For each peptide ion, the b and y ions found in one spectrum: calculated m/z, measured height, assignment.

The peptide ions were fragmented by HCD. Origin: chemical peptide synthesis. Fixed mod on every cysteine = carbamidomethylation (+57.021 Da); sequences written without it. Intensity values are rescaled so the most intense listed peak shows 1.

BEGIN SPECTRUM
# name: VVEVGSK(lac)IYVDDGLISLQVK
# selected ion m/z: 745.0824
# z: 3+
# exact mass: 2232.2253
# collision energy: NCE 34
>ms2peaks
147.113 (0.37) <y1> / 199.144 (0.67) <b2> / 246.181 (0.23) <y2> / 328.187 (0.30) <b3> / 374.240 (0.33) <y3> / 386.216 (0.12) <b7++> / 487.324 (0.18) <y4> / 574.356 (1.00) <y5> / 687.440 (0.97) <y6> / 771.425 (0.46) <b7>
800.524 (0.14) <y7> / 857.545 (0.36) <y8> / 884.509 (0.32) <b8> / 972.572 (0.27) <y9> / 1087.599 (0.67) <y10> / 1186.668 (0.24) <y11>
END SPECTRUM

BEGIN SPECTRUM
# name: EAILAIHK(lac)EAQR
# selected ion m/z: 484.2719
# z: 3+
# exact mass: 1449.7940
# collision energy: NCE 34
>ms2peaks
175.119 (0.15) <y1> / 201.087 (0.11) <b2> / 252.132 (0.01) <y4++> / 303.178 (0.04) <y2> / 314.171 (0.02) <b3> / 352.190 (0.01) <y5++> / 374.215 (0.13) <y3> / 420.720 (1.00) <y6++> / 477.262 (0.21) <y7++> / 503.257 (0.27) <y4>
512.780 (0.32) <y8++> / 569.322 (0.29) <y9++> / 625.864 (0.04) <y10++> / 703.373 (0.65) <y5> / 840.432 (0.48) <y6> / 953.516 (0.11) <y7> / 1024.553 (0.09) <y8> / 1137.637 (0.02) <y9>
END SPECTRUM

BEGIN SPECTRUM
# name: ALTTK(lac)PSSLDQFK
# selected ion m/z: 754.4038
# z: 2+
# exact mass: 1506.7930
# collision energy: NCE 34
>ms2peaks
147.113 (0.05) <y1> / 185.128 (0.14) <b2> / 286.176 (0.06) <b3> / 294.181 (0.04) <y2> / 386.216 (0.01) <b7++> / 422.240 (0.07) <y3> / 461.237 (0.02) <y8++> / 537.267 (0.08) <y4> / 561.295 (0.03) <y9++> / 587.340 (0.01) <b5>
650.351 (0.03) <y5> / 737.383 (0.06) <y6> / 824.415 (0.08) <y7> / 921.468 (1.00) <y8> / 1121.584 (0.11) <y9> / 1222.631 (0.05) <y10> / 1323.679 (0.04) <y11>
END SPECTRUM

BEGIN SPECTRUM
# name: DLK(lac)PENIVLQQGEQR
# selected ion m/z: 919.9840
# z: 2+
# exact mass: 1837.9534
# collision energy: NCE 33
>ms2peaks
175.119 (0.15) <y1> / 229.118 (0.05) <b2> / 303.178 (0.07) <y2> / 429.234 (0.27) <b3> / 489.242 (0.08) <y4> / 617.300 (0.09) <y5> / 705.870 (0.05) <y12++> / 745.359 (0.18) <y6> / 805.928 (0.06) <y13++> / 858.443 (0.24) <y7>
882.457 (0.02) <b7> / 957.511 (0.33) <y8> / 1070.595 (0.09) <y9> / 1184.638 (0.10) <y10> / 1313.681 (0.05) <y11> / 1410.734 (1.00) <y12>
END SPECTRUM

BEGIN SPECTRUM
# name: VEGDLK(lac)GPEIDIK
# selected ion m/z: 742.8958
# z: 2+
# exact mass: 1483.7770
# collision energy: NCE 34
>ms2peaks
147.113 (0.33) <y1> / 229.118 (0.43) <b2> / 260.197 (0.27) <y2> / 286.140 (0.32) <b3> / 375.224 (0.16) <y3> / 401.167 (0.22) <b4> / 488.308 (0.12) <y4> / 514.251 (0.04) <b5> / 714.403 (0.24) <y6> / 771.425 (1.00) <y7>
971.541 (0.48) <y8> / 1084.625 (0.16) <y9> / 1199.652 (0.05) <y10> / 1256.673 (0.32) <y11> / 1385.716 (0.07) <y12>
END SPECTRUM

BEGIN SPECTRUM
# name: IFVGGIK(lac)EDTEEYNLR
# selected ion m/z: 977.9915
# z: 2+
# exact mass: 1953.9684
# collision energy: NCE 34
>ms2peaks
175.119 (1.00) <y1> / 261.160 (0.85) <b2> / 288.203 (0.48) <y2> / 565.309 (0.24) <y4> / 924.442 (0.41) <y7> / 1039.469 (0.48) <y8> / 1168.512 (0.57) <y9> / 1368.628 (0.48) <y10> / 1595.755 (0.20) <y13>
END SPECTRUM

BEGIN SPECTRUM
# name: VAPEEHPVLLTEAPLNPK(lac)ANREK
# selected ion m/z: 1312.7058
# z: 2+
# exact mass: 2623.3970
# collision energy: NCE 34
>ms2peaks
526.251 (0.18) <b5> / 617.337 (0.10) <y5> / 663.310 (1.00) <b6> / 859.431 (0.19) <b8> / 914.505 (0.37) <y7> / 972.515 (0.33) <b9> / 981.555 (0.13) <y17++> / 1028.548 (0.18) <y8> / 1050.084 (0.21) <y18++> / 1085.599 (0.22) <b10>
1227.653 (0.48) <y21++> / 1238.685 (0.69) <y10> / 1309.722 (0.43) <y11> / 1315.689 (0.13) <b12> / 1386.726 (0.16) <b13> / 1438.765 (0.29) <y12> / 1539.812 (0.46) <y13> / 1652.897 (0.46) <y14> / 1765.981 (0.17) <y15> / 1962.102 (0.72) <y17>
END SPECTRUM

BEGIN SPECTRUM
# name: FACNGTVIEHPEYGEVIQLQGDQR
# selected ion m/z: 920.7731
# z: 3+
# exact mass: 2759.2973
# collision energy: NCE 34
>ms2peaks
175.119 (0.20) <y1> / 219.113 (0.29) <b2> / 303.178 (1.00) <y2> / 379.143 (0.22) <b3> / 418.204 (0.04) <y3> / 475.226 (0.25) <y4> / 479.259 (0.06) <y8++> / 550.208 (0.03) <b5> / 603.284 (0.36) <y5> / 716.369 (0.44) <y6>
816.405 (0.07) <y14++> / 844.427 (0.49) <y7> / 884.934 (0.11) <y15++> / 957.511 (0.43) <y8> / 1005.998 (0.08) <y17++> / 1055.532 (0.09) <y18++> / 1056.580 (0.20) <y9> / 1106.056 (0.04) <y19++> / 1129.510 (0.06) <b10> / 1134.566 (0.15) <y20++>
1185.622 (0.06) <y10> / 1191.588 (0.09) <y21++> / 1242.644 (0.28) <y11> / 1271.603 (0.10) <y22++> / 1307.122 (0.03) <y23++> / 1405.707 (0.17) <y12> / 1534.750 (0.06) <y13> / 1631.802 (0.80) <y14> / 1768.861 (0.09) <y15> / 1803.801 (0.03) <b16>
1897.904 (0.04) <y16>
END SPECTRUM

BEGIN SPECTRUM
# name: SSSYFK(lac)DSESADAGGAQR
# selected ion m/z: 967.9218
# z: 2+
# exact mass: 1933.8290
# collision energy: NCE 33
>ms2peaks
175.119 (0.41) <y1> / 262.103 (0.08) <b3> / 425.167 (0.07) <b4> / 431.236 (0.08) <y4> / 488.258 (0.16) <y5> / 559.295 (0.57) <y6> / 674.322 (0.20) <y7> / 745.359 (0.20) <y8> / 832.391 (0.46) <y9> / 961.433 (0.19) <y10>
1048.465 (0.66) <y11> / 1163.492 (1.00) <y12> / 1363.608 (0.56) <y13> / 1510.677 (0.29) <y14>
END SPECTRUM

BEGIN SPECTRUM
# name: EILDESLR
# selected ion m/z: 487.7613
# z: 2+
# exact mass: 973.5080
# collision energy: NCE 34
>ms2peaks
175.119 (0.33) <y1> / 243.134 (0.12) <b2> / 288.203 (0.07) <y2> / 366.698 (0.01) <y6++> / 375.235 (0.26) <y3> / 504.278 (0.60) <y4> / 619.305 (1.00) <y5> / 732.389 (0.94) <y6> / 845.473 (0.02) <y7>
END SPECTRUM

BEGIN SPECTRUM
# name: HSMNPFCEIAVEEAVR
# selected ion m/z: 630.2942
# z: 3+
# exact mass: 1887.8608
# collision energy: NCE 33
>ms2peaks
175.119 (0.29) <y1> / 225.098 (0.05) <b2> / 235.594 (0.01) <b4++> / 274.187 (0.09) <y2> / 284.121 (0.18) <b5++> / 302.158 (0.01) <y5++> / 345.224 (0.14) <y3> / 356.139 (0.03) <b3> / 357.655 (0.08) <b6++> / 437.670 (0.06) <b7++>
470.182 (0.84) <b4> / 474.267 (0.23) <y4> / 502.192 (0.05) <b8++> / 558.734 (0.03) <b9++> / 567.234 (0.05) <b5> / 594.252 (0.01) <b10++> / 603.310 (0.44) <y5> / 702.378 (0.58) <y6> / 714.303 (0.29) <b6> / 773.415 (1.00) <y7>
874.333 (0.12) <b7> / 886.499 (0.26) <y8> / 1003.376 (0.56) <b8> / 1015.542 (0.25) <y9> / 1116.460 (0.06) <b9> / 1175.573 (0.21) <y10> / 1187.497 (0.09) <b10>
END SPECTRUM